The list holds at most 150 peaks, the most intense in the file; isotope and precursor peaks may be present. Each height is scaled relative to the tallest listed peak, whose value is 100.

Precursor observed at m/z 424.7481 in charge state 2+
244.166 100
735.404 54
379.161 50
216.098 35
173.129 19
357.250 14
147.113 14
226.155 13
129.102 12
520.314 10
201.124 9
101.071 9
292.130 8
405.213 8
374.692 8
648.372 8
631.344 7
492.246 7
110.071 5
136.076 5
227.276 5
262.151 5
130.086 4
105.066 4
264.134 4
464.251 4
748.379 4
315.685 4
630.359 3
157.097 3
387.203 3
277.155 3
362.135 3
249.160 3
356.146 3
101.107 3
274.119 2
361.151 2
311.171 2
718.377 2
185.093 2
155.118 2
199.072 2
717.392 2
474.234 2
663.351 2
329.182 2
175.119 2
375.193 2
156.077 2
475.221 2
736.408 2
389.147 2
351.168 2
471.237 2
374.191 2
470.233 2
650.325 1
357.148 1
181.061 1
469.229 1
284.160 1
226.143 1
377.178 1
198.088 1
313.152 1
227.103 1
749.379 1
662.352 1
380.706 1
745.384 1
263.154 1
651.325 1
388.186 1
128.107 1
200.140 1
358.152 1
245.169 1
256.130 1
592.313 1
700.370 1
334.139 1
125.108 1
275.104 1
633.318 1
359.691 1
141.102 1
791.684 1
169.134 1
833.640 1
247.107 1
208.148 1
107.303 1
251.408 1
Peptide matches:
1. ISQYLPK 99%
PTMs: none
Molecular formula: C40H65N9O11
Monoisotopic mass: 847.4804 Da
Precursor mass error: +1.5 ppm
Explained intensity: 79%
Cleavages seen: 6 of 6
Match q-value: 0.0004
Cleavage: one end was not made by the enzyme
Fragment assignments: Q immonium at 101.071, K immonium at 101.107, y1-18 at 129.102, y1-17 at 130.086, Y immonium at 136.076, y1 at 147.113, a2 at 173.129, internal-SQ-18 at 198.088, b2 at 201.124, internal-SQ at 216.098, y2-18 at 226.155, y2 at 244.166, y2+i at 245.169, internal-YL-28 at 249.160, internal-QY-28 at 264.134, internal-YL at 277.155, internal-QY at 292.130, b3-18 at 311.171, b3 at 329.182, y3 at 357.250, y6-17^2 at 359.691, internal-SQY-18 at 361.151, internal-SQY at 379.161, internal-QYL at 405.213, a4 at 464.251, b4-18 at 474.234, b4-17 at 475.221, b4 at 492.246, y4 at 520.314, y5-17 at 631.344, y5 at 648.372, y6-18 at 717.392, y6-17 at 718.377, y6 at 735.404, y6+i at 736.408

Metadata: Cleavage enzyme: trypsin. Fragmentation used: HCD.